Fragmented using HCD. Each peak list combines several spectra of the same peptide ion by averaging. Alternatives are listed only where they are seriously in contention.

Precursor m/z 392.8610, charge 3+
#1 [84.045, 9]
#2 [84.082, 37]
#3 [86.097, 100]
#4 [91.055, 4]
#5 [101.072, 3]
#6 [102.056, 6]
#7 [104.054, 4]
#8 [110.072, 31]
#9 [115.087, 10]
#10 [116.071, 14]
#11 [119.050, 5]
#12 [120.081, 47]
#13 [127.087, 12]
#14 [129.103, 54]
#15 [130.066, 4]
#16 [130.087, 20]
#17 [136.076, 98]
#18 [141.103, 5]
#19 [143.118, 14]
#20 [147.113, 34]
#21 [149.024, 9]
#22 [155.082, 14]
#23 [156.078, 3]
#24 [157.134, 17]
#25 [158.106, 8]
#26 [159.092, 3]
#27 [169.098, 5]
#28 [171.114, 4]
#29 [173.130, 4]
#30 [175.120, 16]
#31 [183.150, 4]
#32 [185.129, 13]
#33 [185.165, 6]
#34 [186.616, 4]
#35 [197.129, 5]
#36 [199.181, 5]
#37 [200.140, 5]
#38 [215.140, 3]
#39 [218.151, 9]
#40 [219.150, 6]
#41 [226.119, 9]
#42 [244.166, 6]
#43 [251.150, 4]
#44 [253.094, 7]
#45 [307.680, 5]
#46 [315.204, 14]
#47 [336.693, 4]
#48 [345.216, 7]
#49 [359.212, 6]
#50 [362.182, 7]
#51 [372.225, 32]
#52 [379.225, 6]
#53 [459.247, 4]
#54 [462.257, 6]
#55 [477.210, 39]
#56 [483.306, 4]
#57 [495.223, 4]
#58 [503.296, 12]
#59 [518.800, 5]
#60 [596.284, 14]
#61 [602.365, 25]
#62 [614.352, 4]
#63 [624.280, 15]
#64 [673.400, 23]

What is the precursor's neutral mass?
1175.561 Da = 3 × (m/z − 1.00728).

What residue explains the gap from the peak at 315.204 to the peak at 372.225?
The peaks are 57.021 apart, matching glycine (G) with residue mass 57.021.

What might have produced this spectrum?
* ELHDFYGPAK | 99%

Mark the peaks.
- 84.05: E-H2O immonium
- 84.08: K-NH3 immonium
- 86.10: L/I immonium
- 102.06: a1
- 110.07: H immonium
- 120.08: F immonium
- 127.09: internal GP-CO
- 129.10: y1-H2O
- 130.09: y1-NH3
- 136.08: Y immonium
- 141.10: internal PA-CO
- 147.11: y1
- 155.08: internal GP
- 158.11: y3^2+
- 169.10: internal PA
- 186.62: y4^2+
- 200.14: y2-H2O
- 215.14: a2
- 218.15: y2
- 226.12: internal GPA
- 251.15: internal LH
- 253.09: internal HD
- 315.20: y3
- 362.18: b3-H2O
- 372.23: y4
- 477.21: b4-H2O
- 495.22: b4
- 624.28: b5-H2O

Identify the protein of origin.
tRNA-dihydrouridine synthase B (dusB, P0ABT5), residues 265 to 274.

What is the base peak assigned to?
The peak at m/z 86.097 comes from L/I immonium, that is, the immonium ion of leucine or isoleucine.